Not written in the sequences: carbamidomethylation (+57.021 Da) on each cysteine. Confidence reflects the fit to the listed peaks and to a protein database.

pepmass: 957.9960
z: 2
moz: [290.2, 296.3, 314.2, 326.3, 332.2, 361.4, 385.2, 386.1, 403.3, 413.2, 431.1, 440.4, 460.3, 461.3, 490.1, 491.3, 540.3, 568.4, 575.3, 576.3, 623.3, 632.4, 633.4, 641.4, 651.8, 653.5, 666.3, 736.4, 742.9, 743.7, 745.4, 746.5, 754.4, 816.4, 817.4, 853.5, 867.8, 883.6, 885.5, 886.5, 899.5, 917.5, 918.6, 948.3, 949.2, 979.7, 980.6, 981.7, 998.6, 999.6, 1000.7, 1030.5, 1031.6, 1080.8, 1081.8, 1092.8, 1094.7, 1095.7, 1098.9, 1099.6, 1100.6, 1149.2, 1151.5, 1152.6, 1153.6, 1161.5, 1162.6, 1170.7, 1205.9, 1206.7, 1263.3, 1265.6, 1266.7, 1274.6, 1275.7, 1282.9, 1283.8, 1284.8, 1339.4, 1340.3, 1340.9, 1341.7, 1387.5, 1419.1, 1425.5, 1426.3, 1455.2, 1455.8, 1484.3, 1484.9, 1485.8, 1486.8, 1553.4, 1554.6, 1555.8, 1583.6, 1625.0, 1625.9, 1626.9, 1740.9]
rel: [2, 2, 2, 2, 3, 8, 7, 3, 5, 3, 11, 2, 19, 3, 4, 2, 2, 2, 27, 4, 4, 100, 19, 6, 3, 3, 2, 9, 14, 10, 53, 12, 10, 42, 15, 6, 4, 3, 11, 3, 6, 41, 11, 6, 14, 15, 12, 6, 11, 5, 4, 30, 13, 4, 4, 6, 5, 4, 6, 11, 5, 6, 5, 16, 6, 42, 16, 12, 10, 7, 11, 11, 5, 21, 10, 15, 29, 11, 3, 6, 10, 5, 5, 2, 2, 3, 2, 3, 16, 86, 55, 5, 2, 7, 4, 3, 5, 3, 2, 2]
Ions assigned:
290.2,y2 +DR
460.3,y4 +VA
575.3,y5 +D
632.4,y6 +G
745.4,y7 +L
816.4,y8 +A
917.5,y9 +T
1030.5,y10 +L
1161.5,y11 +M
1274.6,y12 +I
1484.9,y14 +PI
742.9,y14^2+
332.2,b3 +ESD
431.1,b4 +V
641.4,b6 +PI
754.4,b7 +I
885.5,b8 +M
998.6,b9 +L
1099.6,b10 +T
1170.7,b11 +A
1283.8,b12 +L
1455.8,b14 +GD
1740.9,b17 +VAD
899.5,y9-H2O
314.2,b3-H2O
413.2,b4-H2O
623.3,b6-H2O
736.4,b7-H2O
1152.6,b11-H2O
403.3,a4
949.2,parent-H2O^2+
461.3,y4 M+1
576.3,y5 M+1
633.4,y6 M+1
746.5,y7 M+1
817.4,y8 M+1
886.5,b8 M+1
918.6,y9 M+1
999.6,b9 M+1
1031.6,y10 M+1
1100.6,b10 M+1
1153.6,b11-H2O M+1
1162.6,y11 M+1
1275.7,y12 M+1
1284.8,b12 M+1
1485.8,y14 M+1
ID: ESDVPIIMLTALGDVADR
How sure: secure
Modifications: none
Calculated monoisotopic mass: 1913.9768 Da
Explained intensity: 74%
Backbone bonds with an ion: 13 of 17
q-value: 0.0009

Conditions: The study covers Synechococcus sp. and Picosynechococcus sp. PCC 7002. Recorded for this sample: strain: PCC 7002; material: cells; medium: A+ medium, 37 °C, continuous light; treatment: biotin-phenol 2.5 mM 30 min then H2O2 10 mM 1 min (APEX2 labelling); extract: streptavidin enrichment of biotinylated proteins, on-bead trypsin digest. Proteolysis: trypsin. For these measurements the instrument was Q Exactive HF-X. Low-resolution MS/MS; allow 0.5 m/z on fragment masses.